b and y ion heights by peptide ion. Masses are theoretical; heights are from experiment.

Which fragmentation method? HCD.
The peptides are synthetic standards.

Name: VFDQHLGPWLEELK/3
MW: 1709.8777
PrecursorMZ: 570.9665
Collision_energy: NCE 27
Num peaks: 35
147.113 97 y1
247.144 180 b2
260.197 134 y2
314.148 15 b5++
316.187 11 y5++
362.171 30 b3
370.690 10 b6++
389.239 39 y3
399.201 20 b7++
409.226 2 y6++
447.727 5 b8++
457.753 109 y7++
486.263 24 y8++
490.230 5 b4
518.282 102 y4
540.767 22 b9++
542.805 10 y9++
597.309 12 b10++
611.335 215 y10++
627.289 43 b5
631.366 115 y5
661.830 9 b11++
675.364 115 y11++
726.351 8 b12++
732.878 922 y12++
740.373 19 b6
797.394 81 b7
806.412 999 y13++
817.445 53 y6
914.498 91 y7
971.520 299 y8
1080.526 14 b9
1084.604 107 y9
1193.610 3 b10
1221.663 27 y10

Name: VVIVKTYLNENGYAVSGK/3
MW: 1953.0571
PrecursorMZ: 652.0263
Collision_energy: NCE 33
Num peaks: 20
147.113 644 y1
199.144 999 b2
204.134 227 y2
291.166 871 y3
312.228 303 b3
390.235 344 y4
461.272 413 y5
576.288 217 y11++
624.335 278 y6
637.361 129 b11++
681.357 460 y7
772.391 394 y14++
795.400 487 y8
821.925 174 y15++
878.467 463 y16++
924.442 411 y9
1038.485 337 y10
1151.569 290 y11
1314.632 267 y12
1415.680 277 y13

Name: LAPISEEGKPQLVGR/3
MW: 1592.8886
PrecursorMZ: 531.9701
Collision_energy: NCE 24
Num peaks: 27
175.119 3 y1
185.128 168 b2
232.140 14 y2
282.181 31 b3
331.209 10 y3
335.206 68 y6++
395.265 11 b4
399.253 6 y7++
427.764 59 y8++
444.293 11 y4
482.297 6 b5
492.285 70 y9++
556.807 90 y10++
572.352 4 y5
600.323 999 y11++
611.340 3 b6
656.865 169 y12++
669.404 85 y6
705.391 723 y13++
740.383 2 b7
740.910 53 y14++
797.499 3 y7
854.521 9 y8
925.499 2 b9
983.563 4 y9
1112.606 1 y10
1199.638 7 y11

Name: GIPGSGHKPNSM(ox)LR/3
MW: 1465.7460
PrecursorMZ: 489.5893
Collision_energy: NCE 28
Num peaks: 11
171.113 102 b2
175.119 25 y1
367.187 100 y6++
412.219 34 b5
431.234 50 y7++
499.764 35 y8++
528.274 26 y9++
571.790 122 y10++
600.301 286 y11++
648.828 999 y12++
733.366 140 y6

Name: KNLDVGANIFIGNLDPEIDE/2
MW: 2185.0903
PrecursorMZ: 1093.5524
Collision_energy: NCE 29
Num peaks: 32
148.060 35 y1
243.145 7 b2
263.087 75 y2
356.229 27 b3
376.171 101 y3
471.256 82 b4
505.214 18 y4
536.793 11 b10++
570.325 134 b5
593.335 10 b11++
602.267 999 y5
627.346 26 b6
678.867 20 b13++
698.383 117 b7
717.294 117 y6
735.409 49 b14++
792.923 40 b15++
812.426 78 b8
841.449 16 b16++
905.970 53 b17++
925.510 262 b9
962.512 12 b18++
1001.442 87 y9
1020.026 10 b19++
1072.579 214 b10
1114.526 68 y10
1185.663 302 b11
1242.684 40 b12
1261.595 34 y11
1356.727 36 b13
1469.811 42 b14
1584.838 70 b15

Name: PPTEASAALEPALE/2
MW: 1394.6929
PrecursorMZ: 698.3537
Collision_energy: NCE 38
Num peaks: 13
148.060 700 y1
195.113 148 b2
261.145 736 y2
296.160 241 b3
332.182 85 y3
425.203 324 b4
429.234 459 y4
496.240 397 b5
583.272 185 b6
654.309 318 b7
725.346 999 b8
838.430 533 b9
967.473 749 b10

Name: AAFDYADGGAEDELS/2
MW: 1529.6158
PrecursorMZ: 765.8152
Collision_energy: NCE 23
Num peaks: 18
106.050 57 y1
143.081 56 b2
219.134 684 y2
290.150 901 b3
405.177 251 b4
568.240 284 b5
592.246 228 y5
639.277 404 b6
754.304 238 b7
777.326 104 y8
811.326 100 b8
868.347 119 b9
892.353 117 y9
939.384 129 b10
963.390 158 y10
1068.427 196 b11
1183.454 249 b12
1312.496 999 b13